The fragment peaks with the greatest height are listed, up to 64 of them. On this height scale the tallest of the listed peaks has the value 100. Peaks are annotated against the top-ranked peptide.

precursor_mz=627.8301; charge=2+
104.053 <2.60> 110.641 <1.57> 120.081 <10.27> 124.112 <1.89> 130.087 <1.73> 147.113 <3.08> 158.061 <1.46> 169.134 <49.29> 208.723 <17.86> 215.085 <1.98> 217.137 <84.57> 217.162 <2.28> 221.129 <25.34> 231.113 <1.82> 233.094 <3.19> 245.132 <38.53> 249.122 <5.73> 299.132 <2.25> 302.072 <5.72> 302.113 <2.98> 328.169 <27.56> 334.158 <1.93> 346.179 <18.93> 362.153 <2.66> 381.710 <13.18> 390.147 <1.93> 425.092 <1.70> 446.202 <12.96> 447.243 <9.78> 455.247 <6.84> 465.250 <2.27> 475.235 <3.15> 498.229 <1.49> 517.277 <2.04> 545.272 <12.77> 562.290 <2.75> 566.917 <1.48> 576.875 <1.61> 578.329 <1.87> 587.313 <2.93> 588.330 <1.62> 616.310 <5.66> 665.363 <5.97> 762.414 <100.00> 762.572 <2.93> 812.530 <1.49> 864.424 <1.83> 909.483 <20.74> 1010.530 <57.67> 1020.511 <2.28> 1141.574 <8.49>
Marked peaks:
147.113: y1
578.329: y5
665.363: y6
762.414: y7
381.710: y7++
909.483: y8
455.247: y8++
1010.530: y9
1141.574: y10
245.132: b2
346.179: b3
130.087: y1-NH3
328.169: b3-H2O
475.235: b4-H2O
217.137: a2
215.085: internal MT-H2O
221.129: internal TF-CO
231.113: internal TF-H2O
233.094: internal MT
249.122: internal TF
299.132: internal PSN
446.202: internal FPSN
545.272: internal PSNFV
616.310: internal PSNFVA
104.053: imm. M
120.081: imm. F
What it could be:
1) IMTFPSNFVAK (almost certain, 99%)
Chemical formula: C59H91N13O15S
Monoisotopic mass: 1253.6478 Da
Precursor mass error: -1.7 ppm
Share of listed intensity explained: 79%
Cleavages seen: 7 of 10
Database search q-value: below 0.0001
Species: Liquorilactobacillus hordei
Measured neutral mass: 1253.646 Da
Order taken from the database: N7-A10

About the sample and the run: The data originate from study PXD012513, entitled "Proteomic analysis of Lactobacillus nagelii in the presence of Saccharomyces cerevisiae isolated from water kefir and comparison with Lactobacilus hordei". Sample details: organism: Liquorilactobacillus hordei; strain: TMW 1.1822; material: whole culture cells; treatment: none (single culture); time: 10 hour; medium: water kefir medium. Protease used: trypsin. MS2 spectra: HCD, acquired on Q Exactive HF.